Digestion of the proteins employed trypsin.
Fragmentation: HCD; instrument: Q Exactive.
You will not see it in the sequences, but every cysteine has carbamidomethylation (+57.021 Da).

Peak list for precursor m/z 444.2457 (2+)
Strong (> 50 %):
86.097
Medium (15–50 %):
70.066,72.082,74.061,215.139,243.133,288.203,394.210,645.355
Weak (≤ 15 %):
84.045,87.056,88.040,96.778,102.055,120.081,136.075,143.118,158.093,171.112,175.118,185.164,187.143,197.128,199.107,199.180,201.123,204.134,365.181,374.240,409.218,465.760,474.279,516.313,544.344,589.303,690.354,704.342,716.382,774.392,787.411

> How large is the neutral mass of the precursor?
That works out to 886.477 Da: (m/z − 1.00728) × 2.

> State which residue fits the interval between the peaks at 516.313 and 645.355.
Peak-to-peak difference 129.042; matches glutamate (E), residue mass 129.043.

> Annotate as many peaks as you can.
84.045 is Imm-E-H2O, 86.097 is Imm-L/I, 88.040 is Imm-D, 102.055 is Imm-E, 158.093 is y1-NH3+, 175.118 is y1+, 215.139 is a2+, 243.133 is b2+, 288.203 is y2+, 516.313 is y4+, 645.355 is y5+, 774.392 is y6+

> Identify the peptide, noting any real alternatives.
LEELDIR (prob. 99%)

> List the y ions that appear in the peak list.
y1, y2, y4, y5 and y6.